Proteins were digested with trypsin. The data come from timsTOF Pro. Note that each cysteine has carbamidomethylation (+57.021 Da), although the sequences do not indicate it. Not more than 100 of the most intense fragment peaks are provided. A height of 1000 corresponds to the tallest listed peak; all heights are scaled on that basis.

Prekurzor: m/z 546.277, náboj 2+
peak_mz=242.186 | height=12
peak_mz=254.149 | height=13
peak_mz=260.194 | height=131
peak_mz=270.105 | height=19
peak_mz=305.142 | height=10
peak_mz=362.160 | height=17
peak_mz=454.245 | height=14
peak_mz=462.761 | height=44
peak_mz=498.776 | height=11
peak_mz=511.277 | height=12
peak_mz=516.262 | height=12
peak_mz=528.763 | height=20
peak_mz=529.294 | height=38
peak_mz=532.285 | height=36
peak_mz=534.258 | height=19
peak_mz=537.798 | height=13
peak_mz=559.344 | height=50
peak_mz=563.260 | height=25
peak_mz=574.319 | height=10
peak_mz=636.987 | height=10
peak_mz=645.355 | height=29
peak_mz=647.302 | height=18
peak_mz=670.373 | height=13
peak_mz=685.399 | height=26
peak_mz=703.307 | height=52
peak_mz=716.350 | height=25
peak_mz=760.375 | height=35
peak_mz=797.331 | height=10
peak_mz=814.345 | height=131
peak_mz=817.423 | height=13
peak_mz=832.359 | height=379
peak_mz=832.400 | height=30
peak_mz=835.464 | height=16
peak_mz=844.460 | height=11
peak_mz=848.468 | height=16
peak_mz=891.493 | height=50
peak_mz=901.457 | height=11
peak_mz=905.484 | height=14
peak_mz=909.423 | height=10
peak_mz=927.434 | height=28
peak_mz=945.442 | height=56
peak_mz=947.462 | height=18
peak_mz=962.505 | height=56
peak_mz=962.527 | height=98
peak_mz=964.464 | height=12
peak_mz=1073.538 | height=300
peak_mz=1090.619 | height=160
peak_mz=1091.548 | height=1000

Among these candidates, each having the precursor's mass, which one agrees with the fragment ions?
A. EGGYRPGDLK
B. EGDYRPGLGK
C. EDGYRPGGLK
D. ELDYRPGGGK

A, peptide EGGYRPGDLK.

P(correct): 99%
Peak labels: 260.194 y2 | 529.294 y5 | 685.399 y6 | 848.468 y7 | 905.484 y8 | 962.505 y9 | 563.260 b5 | 832.359 b8 | 945.442 b9 | 242.186 y2-18 | 814.345 b8-18 | 927.434 b9-18 | 1091.548 parent